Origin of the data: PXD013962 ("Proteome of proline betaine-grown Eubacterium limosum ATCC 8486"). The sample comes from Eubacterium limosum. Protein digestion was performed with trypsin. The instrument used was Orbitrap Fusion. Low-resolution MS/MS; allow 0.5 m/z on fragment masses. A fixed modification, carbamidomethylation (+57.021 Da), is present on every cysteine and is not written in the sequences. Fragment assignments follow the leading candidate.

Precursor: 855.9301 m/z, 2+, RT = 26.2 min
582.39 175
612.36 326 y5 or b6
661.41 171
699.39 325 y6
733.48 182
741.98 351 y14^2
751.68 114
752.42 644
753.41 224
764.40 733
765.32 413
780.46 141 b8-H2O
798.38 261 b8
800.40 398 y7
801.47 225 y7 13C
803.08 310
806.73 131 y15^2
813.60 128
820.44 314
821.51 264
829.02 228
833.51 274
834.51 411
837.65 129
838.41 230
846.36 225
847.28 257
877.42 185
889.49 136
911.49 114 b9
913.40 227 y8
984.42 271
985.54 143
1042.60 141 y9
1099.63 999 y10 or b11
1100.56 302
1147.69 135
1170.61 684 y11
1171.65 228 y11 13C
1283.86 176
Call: VEQAIAGELTSGGWHR
Reliability: high, 99%
PTMs: none
Molecular formula: C74H115N23O24
Theoretical neutral mass: 1709.8485 Da
Intensity explained: 40%
Source protein: DUF111 family protein (B2M23_11050, A0AAC9W3G2)
Location: 66-81
Organism: Eubacterium limosum
Neutral mass: 1709.846 Da
Stretches of unproven order: Q3-I5, A6-G7, S11-R16